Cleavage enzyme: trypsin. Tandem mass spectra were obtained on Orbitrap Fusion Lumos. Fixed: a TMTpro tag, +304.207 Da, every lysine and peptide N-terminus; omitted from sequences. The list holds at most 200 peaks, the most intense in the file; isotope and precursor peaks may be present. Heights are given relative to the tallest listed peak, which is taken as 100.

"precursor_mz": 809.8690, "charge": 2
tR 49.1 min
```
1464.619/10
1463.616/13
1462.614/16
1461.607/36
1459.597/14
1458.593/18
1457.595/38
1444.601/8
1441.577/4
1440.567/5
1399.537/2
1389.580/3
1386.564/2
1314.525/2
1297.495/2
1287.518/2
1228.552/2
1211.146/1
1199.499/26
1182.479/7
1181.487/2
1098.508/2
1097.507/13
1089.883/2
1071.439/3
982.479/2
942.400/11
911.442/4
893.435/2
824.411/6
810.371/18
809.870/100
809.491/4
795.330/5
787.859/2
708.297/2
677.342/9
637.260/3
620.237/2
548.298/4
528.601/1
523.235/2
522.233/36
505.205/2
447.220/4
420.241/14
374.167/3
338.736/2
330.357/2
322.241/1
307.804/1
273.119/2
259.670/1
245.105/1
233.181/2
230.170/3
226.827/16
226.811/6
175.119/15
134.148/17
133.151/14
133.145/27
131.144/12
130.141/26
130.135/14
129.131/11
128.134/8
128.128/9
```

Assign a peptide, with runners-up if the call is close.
{"DQEFSADMTDR": 0.99}

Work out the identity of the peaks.
ion	m/z
tag reporter	128.128
tag reporter	128.134
tag reporter	129.131
tag reporter	130.135
tag reporter	130.141
tag reporter	131.144
tag reporter	133.145
tag reporter	133.151
tag reporter	134.148
y1	175.119
y2-NH3	273.119
y3-NH3	374.167
b1	420.241
y4-NH3	505.205
y4	522.233
y4 M+1	523.235
b2	548.298
y5-NH3	620.237
y5	637.260
b3	677.342
y6	708.297
y7	795.330
p++	809.870
p++ M+1	810.371
b4	824.411
b5-H2O	893.435
b5	911.442
y8	942.400
b6	982.479
y9	1071.439
b7	1097.507
b7 M+1	1098.508
y10-H2O	1181.487
y10-NH3	1182.479
y10	1199.499
b8	1228.552

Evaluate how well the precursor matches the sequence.
theoretical_mz=809.8705; error=-1.9 ppm.